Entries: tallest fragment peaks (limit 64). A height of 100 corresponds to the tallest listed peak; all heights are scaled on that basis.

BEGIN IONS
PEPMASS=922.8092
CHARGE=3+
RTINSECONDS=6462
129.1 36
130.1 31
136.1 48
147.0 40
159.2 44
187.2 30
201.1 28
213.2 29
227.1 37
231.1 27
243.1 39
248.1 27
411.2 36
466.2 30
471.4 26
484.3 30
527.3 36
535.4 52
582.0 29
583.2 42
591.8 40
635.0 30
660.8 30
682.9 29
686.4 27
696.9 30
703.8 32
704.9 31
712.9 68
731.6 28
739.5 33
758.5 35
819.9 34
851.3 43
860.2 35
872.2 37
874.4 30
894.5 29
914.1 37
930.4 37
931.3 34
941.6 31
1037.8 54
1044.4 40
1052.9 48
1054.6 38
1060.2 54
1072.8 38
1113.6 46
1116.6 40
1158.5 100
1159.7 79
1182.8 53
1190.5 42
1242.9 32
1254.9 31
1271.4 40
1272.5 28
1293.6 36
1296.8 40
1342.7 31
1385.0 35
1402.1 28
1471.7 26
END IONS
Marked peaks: 147.0 y1; 248.1 y2; 411.2 y3; 758.5 y6; 930.4 y8; 1044.4 y9; 1158.5 y10; 1271.4 y11; 1342.7 y12; 1471.7 y13; 484.3 b4; 941.6 b8; 471.4 b8++; 535.4 b9++; 1182.8 b10; 591.8 b10++; 712.9 b12++; 129.1 y1-H2O; 231.1 y2-NH3; 466.2 b4-H2O or y8++; 136.1 imm(Y); 1159.7 y10 13C; 1272.5 y11 13C
Best candidate: QEIIKVTEQLIEAINNGDFEAYTK
Match confidence: very high, 99%
Could also be: none in contention
Molecular formula: C123H196N30O42
Theoretical neutral mass: 2765.4123 Da
Error: -2.4 ppm
Matched intensity: 40%
Backbone bonds with an ion: 14 of 23
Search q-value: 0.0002
Protein: Calcium/calmodulin-dependent protein kinase type II subunit delta (Camk2d, Q6PHZ2)
Taxon: Mus musculus
Neutral mass: 2765.406 Da

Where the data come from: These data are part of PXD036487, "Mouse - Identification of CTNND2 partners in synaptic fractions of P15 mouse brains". The sample derives from Mus musculus. The sample: strain: Swiss; material: brain synaptic membrane fraction; time: postnatal day 15. Proteins were proteolysed with trypsin. Instrument = Orbitrap Fusion; fragmentation = HCD. Fragment masses are of low resolution, good to about 0.5 m/z.